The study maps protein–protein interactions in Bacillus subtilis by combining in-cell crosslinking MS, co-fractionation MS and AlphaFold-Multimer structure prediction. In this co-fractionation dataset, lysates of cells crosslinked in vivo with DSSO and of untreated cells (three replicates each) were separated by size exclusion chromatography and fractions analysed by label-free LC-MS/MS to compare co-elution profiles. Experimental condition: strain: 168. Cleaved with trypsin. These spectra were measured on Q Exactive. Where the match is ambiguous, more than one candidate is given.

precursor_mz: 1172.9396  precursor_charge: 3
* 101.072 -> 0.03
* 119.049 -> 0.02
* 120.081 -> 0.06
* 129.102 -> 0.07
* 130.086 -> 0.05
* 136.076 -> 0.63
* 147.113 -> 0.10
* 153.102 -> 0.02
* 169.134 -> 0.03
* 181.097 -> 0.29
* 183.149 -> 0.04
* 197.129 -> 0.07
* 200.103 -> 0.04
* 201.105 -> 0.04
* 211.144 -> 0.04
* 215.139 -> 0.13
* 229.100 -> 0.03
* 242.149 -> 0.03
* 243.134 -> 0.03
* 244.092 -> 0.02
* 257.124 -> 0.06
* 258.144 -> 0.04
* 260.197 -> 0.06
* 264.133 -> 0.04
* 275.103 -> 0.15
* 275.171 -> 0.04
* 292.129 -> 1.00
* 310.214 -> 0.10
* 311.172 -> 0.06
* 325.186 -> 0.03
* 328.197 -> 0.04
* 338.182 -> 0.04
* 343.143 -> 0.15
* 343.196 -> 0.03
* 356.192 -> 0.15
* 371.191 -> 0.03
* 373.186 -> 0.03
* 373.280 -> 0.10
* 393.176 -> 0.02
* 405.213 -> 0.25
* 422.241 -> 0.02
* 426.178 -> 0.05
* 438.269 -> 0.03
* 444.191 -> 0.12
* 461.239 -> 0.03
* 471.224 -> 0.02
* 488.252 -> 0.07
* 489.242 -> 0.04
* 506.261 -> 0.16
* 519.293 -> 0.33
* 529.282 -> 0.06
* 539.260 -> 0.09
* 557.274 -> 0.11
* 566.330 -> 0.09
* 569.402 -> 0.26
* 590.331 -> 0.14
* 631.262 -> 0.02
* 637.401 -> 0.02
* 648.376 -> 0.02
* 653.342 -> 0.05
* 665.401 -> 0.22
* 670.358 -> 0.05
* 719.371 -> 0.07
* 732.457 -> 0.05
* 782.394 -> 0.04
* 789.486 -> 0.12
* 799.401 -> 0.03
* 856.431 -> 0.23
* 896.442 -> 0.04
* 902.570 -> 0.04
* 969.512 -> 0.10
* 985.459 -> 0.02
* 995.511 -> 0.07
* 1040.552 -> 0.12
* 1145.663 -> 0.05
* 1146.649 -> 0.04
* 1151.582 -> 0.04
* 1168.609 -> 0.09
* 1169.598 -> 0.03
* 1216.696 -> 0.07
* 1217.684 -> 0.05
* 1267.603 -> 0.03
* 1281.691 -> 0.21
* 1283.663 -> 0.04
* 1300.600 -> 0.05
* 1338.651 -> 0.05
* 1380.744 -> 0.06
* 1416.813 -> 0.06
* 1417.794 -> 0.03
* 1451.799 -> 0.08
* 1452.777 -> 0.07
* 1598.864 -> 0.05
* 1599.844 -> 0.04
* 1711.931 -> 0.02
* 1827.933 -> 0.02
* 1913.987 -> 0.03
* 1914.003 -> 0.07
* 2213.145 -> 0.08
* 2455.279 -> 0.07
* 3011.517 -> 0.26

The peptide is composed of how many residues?
31 residues in total.

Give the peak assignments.
101.072 = Imm-Q, 120.081 = Imm-F, 129.102 = y1-18, 130.086 = y1-17, 136.076 = Imm-Y, 147.113 = y1, 197.129 = internal-LT-18, 200.103 = internal-QA, 201.105 = internal-PM-28, 215.139 = internal-LT, 229.100 = internal-PM, 242.149 = internal-QL, 243.134 = internal-IE, 258.144 = y2-17, 264.133 = a2, 275.103 = b2-17, 275.171 = y2, 292.129 = b2, 325.186 = internal-QLT-18, 343.143 = internal-PMN, 343.196 = internal-QLT, 373.186 = internal-PFQ, 405.213 = b3, 422.241 = y3, 444.191 = internal-TPMN, 488.252 = b4-18, 506.261 = b4, 519.293 = y4, 557.274 = internal-PMNTL, 590.331 = y5, 670.358 = internal-PMNTLI, 719.371 = y6, 856.431 = y7, 969.512 = y8, 1040.552 = y9, 1151.582 = y10-17, 1168.609 = y10, 1281.691 = y11, 1451.799 = y13, 1598.864 = y14, 1914.003 = y17, 2213.145 = y20, 2455.279 = y22

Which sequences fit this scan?
YQLTPMNTLIEGELSDLFAVIQAIHEAPFQK
P(correct): 0.99